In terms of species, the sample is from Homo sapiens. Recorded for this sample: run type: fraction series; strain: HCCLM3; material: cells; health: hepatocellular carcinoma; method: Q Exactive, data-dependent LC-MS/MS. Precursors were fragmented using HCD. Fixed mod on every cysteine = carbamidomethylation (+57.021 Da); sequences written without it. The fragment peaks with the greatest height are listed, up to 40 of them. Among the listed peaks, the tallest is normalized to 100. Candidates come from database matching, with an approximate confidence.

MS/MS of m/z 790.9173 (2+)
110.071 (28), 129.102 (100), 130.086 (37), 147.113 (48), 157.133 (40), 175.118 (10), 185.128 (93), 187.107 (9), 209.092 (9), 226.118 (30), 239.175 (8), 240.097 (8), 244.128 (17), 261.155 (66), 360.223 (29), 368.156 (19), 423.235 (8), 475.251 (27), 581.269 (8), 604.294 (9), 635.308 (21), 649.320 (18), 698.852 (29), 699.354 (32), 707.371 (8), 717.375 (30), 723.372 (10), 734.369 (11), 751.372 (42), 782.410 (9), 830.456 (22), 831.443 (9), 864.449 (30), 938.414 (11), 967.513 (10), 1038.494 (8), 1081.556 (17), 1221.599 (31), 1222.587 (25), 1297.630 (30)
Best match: LAVSENHILEDVNK
ID confidence: 0.99
Competing matches: none
Modified residues: none; Formula: C68H113N19O24; Share of listed intensity explained: 82%; Source protein: Catenin alpha-1 (CTNNA1, P35221); Order not shown by the fragments: S4-E5
Peak labels:
| m/z | ion |
|---|---|
| 110.071 | H immonium |
| 129.102 | y1-H2O |
| 130.086 | y1-NH3 |
| 147.113 | y1 |
| 157.133 | a2 |
| 185.128 | b2 |
| 187.107 | internal VS |
| 244.128 | y2-NH3 |
| 261.155 | y2 |
| 360.223 | y3 |
| 475.251 | y4 |
| 604.294 | y5 |
| 649.320 | y11^2 |
| 698.852 | y12^2 |
| 699.354 | y6-H2O |
| 717.375 | y6 |
| 723.372 | a7 |
| 734.369 | y13^2 |
| 751.372 | b7 |
| 782.410 | p-NH3^2 |
| 830.456 | y7 |
| 864.449 | b8 |
| 967.513 | y8 |
| 1081.556 | y9 |
| 1221.599 | b11 |
| 1297.630 | y11 |